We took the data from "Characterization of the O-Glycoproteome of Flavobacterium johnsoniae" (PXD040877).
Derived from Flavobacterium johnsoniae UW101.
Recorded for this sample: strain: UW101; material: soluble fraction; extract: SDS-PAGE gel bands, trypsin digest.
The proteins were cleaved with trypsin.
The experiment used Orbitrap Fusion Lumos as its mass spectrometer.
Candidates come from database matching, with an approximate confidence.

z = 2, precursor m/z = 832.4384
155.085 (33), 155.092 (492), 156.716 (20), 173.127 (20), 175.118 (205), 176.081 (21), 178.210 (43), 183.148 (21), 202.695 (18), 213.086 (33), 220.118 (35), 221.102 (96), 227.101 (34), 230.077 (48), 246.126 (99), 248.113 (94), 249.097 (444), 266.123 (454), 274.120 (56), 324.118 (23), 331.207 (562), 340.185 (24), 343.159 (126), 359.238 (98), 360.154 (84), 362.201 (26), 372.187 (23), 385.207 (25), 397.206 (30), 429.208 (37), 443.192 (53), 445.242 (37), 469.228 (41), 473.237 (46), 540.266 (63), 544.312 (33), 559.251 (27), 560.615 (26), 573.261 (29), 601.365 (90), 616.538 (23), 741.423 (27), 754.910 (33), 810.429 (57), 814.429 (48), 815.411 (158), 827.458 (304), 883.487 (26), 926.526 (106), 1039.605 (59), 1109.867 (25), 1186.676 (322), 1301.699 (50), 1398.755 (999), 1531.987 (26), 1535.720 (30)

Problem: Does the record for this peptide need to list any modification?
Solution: Negative.

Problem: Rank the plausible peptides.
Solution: HQPDFIVPEIEAIR - 99%

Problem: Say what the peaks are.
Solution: y1 (175.12), int PD (213.09), int PE (227.10), b2-H2O (248.11), b2-NH3 (249.10), b2 (266.12), int PEI (340.19), y3 (359.24), int PDF (360.15), int PEIE (469.23), int PDFI (473.24), int PEIEA (540.27), y5 (601.37), y13-H2O²⁺ (754.91), y7-NH3 (810.43), y7 (827.46), y8 (926.53), y9 (1039.61), y10 (1186.68), y11 (1301.70), y12 (1398.76)

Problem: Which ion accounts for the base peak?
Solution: At m/z 1398.755 the ion is y12, which denotes the last 12 residues (PDFIVPEIEAIR), charge 1+.

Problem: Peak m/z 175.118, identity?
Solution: At m/z 175.118: y1, corresponding to the last residue (R), charge 1+.

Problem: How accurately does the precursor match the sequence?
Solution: Theory gives m/z 832.4438; the error is then -6.4 ppm.

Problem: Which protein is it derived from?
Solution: Formate-dependent phosphoribosylglycinamide formyltransferase (purT, A5FJ49), residues 62 to 75.